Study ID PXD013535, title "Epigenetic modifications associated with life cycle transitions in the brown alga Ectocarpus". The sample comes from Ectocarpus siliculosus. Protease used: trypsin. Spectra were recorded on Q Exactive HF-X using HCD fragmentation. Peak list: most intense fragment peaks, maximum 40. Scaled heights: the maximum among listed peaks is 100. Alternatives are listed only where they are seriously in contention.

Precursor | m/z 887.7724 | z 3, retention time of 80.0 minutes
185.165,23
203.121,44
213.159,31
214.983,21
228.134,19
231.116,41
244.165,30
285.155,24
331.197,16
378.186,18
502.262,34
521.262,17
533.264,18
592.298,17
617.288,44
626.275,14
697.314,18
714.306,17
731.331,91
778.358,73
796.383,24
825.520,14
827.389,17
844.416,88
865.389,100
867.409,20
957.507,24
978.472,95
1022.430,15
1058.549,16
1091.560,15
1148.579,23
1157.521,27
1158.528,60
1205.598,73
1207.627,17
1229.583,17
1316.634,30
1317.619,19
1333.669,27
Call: GINPDEAVAYGAAVQGGILSGEASDATK
ID confidence: 99%
Modified residues: none; Elemental formula: C113H181N31O43; Protein: Molecular chaperones GRP78/BiP/KAR2, HSP70 superfamily (HSP, D7FQC8); Taxon: Ectocarpus siliculosus; Precursor neutral mass: 2660.295 Da; Stretches of unproven order: G1-N3, P4-E6, Y10-A12, G21-E22, S24-K28
Peak identities: 228.134 = internal IN, 285.155 = b3+, 521.262 = y5+, 592.298 = y6+, 626.275 = b6+, 697.314 = b7+, 778.358 = y8+, 796.383 = b8+, 865.389 = y9+, 867.409 = b9+, 978.472 = y10+, 1091.560 = y11+, 1148.579 = y12+, 1158.528 = b12+, 1205.598 = y13+, 1229.583 = b13+, 1316.634 = y14-NH3+, 1333.669 = y14+